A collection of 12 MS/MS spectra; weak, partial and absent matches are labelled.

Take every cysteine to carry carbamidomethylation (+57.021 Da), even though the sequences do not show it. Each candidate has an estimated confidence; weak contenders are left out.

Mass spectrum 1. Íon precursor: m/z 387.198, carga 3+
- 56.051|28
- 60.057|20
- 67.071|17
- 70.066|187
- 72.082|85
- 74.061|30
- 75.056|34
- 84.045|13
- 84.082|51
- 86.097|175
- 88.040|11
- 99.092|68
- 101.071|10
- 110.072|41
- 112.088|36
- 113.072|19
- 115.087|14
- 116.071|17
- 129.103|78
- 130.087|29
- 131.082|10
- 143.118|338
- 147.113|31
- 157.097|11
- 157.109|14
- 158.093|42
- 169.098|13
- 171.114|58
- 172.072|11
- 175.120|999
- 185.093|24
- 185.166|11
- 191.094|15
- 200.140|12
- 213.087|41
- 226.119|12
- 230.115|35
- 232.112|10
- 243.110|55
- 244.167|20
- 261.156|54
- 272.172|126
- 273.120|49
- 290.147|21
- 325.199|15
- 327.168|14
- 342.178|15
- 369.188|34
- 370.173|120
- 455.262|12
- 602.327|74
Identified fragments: no assignments
Best hit: not identified

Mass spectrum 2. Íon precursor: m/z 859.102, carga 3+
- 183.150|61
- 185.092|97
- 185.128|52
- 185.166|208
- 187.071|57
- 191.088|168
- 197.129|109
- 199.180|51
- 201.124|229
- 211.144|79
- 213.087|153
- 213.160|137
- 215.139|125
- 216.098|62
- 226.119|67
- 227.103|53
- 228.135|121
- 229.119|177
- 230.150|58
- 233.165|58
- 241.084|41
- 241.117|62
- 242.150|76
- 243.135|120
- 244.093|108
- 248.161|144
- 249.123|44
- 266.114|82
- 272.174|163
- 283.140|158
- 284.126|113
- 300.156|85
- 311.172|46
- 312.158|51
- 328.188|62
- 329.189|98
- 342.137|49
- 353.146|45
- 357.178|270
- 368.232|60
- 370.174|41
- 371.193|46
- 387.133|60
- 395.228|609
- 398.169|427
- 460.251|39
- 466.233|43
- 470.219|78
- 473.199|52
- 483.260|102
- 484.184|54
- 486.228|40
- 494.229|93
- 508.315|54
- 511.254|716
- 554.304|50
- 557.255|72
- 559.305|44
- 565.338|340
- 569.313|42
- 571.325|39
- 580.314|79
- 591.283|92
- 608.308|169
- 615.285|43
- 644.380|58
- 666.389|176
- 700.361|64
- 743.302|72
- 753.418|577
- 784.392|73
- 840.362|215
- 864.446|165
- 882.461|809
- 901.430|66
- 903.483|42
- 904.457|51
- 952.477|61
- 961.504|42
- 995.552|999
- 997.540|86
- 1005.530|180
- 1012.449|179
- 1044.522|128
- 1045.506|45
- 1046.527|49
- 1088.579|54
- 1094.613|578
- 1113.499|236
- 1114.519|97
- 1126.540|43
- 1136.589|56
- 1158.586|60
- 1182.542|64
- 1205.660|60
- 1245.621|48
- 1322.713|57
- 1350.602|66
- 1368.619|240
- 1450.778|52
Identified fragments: no assignments
Best hit: no reliable match

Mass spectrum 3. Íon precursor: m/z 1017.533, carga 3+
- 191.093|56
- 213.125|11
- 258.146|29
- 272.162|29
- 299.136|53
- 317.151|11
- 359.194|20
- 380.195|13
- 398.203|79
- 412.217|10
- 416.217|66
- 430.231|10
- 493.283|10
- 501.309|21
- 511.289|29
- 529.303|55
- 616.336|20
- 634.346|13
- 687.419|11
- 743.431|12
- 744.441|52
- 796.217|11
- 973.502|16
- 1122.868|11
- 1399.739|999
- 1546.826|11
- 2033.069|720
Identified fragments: no assignments
Best hit: not identified

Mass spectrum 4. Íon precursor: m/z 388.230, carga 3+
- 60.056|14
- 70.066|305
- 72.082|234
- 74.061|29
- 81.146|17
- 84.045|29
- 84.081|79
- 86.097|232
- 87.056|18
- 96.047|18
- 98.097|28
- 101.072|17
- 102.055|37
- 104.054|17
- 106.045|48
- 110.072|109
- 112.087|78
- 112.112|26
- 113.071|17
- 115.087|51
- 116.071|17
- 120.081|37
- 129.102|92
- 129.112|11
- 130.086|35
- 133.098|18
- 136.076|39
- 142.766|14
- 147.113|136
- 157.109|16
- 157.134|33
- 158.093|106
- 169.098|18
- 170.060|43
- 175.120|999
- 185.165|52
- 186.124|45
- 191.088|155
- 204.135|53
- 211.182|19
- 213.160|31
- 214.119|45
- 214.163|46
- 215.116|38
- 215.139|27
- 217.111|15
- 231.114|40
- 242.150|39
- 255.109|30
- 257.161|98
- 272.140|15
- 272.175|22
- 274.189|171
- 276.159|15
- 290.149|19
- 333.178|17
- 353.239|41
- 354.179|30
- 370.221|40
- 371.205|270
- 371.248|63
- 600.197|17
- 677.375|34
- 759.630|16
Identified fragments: no assignments
Best hit: unassigned

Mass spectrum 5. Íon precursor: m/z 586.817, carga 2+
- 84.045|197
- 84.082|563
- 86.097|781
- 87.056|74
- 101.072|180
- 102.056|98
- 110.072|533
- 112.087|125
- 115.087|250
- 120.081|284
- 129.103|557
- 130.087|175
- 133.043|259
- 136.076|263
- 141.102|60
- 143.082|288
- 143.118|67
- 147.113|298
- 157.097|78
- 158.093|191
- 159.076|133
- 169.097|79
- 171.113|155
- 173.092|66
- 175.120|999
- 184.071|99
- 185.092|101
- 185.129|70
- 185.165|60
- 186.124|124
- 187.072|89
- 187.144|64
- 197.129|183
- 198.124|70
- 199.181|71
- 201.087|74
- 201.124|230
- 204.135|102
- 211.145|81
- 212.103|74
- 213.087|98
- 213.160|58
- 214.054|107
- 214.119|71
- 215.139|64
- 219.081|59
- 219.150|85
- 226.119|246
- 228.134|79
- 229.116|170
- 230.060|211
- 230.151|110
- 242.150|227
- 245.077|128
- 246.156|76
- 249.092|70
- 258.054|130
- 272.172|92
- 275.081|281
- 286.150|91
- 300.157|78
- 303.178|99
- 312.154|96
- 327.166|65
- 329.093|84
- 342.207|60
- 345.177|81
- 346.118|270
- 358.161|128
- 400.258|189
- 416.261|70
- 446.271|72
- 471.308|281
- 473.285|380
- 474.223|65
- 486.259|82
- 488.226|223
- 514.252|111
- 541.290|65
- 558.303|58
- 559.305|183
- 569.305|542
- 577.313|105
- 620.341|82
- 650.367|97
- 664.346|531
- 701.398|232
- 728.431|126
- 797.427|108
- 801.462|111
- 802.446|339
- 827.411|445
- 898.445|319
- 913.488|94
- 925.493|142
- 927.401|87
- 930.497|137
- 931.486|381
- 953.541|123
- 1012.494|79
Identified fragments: no assignments
Best hit: no confident match

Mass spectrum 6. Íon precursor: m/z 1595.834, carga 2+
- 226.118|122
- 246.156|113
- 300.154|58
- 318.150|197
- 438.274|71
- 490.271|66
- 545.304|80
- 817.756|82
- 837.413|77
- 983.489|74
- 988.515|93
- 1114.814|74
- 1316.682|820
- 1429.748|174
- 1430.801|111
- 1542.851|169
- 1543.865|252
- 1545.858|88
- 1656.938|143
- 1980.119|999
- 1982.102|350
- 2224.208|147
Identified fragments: no assignments
Best hit: no peptide assigned

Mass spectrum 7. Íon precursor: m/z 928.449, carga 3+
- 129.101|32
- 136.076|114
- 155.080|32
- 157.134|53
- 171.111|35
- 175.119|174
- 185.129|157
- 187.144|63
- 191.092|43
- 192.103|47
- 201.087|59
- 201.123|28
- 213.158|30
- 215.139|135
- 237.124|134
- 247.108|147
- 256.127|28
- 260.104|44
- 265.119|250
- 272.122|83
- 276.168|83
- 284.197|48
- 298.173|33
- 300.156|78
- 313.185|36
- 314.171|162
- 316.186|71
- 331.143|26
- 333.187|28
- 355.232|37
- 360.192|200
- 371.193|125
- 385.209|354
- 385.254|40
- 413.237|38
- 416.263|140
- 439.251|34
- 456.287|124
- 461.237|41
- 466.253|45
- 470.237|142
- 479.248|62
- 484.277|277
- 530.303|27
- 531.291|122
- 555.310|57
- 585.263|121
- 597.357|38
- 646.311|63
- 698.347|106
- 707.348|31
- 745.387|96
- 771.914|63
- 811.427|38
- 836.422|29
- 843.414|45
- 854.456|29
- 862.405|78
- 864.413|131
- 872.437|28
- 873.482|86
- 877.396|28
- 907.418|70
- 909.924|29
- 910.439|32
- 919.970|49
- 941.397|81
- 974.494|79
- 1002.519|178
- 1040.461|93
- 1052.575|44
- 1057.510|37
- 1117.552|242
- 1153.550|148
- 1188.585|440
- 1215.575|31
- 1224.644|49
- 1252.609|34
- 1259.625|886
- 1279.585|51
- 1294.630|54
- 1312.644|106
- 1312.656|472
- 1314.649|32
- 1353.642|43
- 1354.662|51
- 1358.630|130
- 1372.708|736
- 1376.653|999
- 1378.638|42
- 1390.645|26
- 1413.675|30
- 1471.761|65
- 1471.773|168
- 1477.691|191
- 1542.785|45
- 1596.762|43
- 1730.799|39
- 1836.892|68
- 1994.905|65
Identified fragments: no assignments
Best hit: no confident match

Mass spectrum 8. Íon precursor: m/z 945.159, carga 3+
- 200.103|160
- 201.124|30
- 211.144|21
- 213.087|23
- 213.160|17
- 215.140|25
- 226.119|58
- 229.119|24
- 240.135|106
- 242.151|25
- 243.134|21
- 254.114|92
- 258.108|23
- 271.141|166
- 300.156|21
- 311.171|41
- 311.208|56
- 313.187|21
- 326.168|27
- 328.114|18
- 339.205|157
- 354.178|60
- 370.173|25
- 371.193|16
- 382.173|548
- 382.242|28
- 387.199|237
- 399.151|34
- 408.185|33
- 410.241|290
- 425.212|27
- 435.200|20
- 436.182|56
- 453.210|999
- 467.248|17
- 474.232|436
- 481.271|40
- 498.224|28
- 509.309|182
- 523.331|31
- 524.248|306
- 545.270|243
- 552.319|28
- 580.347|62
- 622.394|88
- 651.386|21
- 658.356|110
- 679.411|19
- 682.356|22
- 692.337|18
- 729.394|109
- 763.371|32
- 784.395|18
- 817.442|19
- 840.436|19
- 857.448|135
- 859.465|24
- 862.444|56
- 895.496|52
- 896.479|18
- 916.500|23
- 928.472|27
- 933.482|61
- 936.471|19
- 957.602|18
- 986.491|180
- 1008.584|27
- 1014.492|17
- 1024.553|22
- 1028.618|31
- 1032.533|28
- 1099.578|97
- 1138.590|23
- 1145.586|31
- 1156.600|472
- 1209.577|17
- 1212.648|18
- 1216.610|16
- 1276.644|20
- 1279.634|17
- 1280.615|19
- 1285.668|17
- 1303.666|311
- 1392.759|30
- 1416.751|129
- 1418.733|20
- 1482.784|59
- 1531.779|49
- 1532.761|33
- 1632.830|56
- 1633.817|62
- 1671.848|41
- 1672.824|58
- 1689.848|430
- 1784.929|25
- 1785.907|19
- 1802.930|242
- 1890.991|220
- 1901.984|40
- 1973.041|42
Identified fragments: no assignments
Best hit: no confident match

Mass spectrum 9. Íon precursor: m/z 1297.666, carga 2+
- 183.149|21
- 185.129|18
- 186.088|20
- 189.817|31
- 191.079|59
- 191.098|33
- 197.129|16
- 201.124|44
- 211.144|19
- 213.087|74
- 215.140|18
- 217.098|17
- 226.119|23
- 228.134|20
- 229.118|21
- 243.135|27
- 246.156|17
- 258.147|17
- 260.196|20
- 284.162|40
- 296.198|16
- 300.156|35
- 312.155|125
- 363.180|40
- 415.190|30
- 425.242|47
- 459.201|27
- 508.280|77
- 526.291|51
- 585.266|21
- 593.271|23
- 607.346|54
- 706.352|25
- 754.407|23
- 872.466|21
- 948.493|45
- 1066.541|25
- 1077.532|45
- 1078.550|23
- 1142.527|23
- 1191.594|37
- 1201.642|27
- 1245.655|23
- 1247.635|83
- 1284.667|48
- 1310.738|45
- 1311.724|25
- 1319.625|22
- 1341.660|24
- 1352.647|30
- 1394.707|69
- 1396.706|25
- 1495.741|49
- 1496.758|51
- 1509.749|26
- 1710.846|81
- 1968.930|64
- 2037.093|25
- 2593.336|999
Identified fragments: no assignments
Best hit: unassigned

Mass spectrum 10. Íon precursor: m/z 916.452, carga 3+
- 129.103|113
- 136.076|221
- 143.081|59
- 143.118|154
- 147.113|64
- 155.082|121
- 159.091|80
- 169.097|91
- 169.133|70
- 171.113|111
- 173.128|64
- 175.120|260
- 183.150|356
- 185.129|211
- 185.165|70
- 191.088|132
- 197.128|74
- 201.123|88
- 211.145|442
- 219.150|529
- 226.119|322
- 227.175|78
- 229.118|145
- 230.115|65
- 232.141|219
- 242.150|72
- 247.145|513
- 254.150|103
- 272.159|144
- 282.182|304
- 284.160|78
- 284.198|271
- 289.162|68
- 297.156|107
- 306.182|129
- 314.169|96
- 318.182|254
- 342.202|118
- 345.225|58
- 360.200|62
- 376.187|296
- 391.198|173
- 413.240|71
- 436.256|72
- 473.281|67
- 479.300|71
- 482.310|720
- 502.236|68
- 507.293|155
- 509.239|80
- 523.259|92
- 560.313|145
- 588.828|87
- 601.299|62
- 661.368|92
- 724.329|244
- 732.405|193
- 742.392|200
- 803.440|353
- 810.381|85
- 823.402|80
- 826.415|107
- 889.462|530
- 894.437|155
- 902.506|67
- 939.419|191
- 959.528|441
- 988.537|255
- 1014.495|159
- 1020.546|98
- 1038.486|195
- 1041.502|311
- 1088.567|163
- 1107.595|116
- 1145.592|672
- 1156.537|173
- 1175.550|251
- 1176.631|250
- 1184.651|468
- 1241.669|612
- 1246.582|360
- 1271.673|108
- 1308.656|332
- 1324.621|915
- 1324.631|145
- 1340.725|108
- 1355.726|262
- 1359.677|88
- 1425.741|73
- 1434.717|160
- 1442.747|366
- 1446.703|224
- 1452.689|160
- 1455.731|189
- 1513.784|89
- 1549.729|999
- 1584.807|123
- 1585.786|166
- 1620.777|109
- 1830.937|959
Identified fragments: no assignments
Best hit: none found

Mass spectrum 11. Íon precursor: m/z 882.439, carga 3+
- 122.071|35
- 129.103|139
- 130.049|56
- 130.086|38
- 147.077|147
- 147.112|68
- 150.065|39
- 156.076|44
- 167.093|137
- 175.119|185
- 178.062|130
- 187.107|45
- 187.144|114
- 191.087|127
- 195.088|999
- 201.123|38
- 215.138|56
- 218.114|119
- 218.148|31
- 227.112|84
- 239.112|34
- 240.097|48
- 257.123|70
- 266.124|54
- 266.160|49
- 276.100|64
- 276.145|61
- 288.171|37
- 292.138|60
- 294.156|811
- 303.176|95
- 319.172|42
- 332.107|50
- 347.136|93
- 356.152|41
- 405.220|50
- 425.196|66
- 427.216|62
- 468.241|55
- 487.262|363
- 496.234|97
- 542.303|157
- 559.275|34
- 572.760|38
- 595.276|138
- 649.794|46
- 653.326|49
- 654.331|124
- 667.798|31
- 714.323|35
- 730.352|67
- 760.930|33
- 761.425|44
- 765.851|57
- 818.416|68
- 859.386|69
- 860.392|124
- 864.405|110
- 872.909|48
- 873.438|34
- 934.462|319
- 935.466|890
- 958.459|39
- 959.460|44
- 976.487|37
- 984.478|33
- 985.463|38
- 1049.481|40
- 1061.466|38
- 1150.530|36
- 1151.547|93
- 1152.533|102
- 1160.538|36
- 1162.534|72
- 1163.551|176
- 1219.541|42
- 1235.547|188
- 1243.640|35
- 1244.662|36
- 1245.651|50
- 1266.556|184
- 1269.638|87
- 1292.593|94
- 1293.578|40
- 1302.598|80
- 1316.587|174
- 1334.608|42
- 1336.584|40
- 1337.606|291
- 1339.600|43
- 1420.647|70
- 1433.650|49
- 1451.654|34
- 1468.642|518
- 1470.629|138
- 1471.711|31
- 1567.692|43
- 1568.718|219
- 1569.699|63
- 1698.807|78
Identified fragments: no assignments
Best hit: none found

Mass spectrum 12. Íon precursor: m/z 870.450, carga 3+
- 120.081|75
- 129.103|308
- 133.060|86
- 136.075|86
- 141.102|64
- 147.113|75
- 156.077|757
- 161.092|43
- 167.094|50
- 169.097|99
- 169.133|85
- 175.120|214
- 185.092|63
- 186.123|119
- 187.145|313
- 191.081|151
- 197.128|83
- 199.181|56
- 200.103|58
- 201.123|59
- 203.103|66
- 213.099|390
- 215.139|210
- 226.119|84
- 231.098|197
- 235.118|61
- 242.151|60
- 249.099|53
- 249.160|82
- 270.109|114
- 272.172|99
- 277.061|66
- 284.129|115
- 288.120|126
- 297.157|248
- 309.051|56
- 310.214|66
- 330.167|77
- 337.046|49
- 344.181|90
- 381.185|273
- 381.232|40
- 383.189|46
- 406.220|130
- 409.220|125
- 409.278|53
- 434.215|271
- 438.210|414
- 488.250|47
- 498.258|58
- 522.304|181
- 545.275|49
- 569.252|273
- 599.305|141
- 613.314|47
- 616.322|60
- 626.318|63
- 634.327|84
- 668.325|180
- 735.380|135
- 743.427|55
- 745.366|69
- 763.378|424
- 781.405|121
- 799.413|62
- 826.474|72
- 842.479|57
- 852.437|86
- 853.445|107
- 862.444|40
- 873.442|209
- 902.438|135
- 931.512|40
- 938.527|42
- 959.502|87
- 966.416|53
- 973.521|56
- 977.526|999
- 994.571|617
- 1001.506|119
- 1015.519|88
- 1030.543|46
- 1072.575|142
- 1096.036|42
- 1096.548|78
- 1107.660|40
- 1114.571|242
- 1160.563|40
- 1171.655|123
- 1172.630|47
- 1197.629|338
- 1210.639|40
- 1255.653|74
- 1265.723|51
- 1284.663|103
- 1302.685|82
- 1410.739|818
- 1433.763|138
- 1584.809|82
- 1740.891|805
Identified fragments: no assignments
Best hit: unknown

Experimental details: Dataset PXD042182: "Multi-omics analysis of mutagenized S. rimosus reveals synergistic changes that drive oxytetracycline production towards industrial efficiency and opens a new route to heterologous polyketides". This sample is of Streptomyces rimosus subsp. rimosus origin. The digestion used trypsin. Which instrument? Q Exactive HF. Processing: isotope clusters collapsed and converted to charge 1; other peaks left as measured.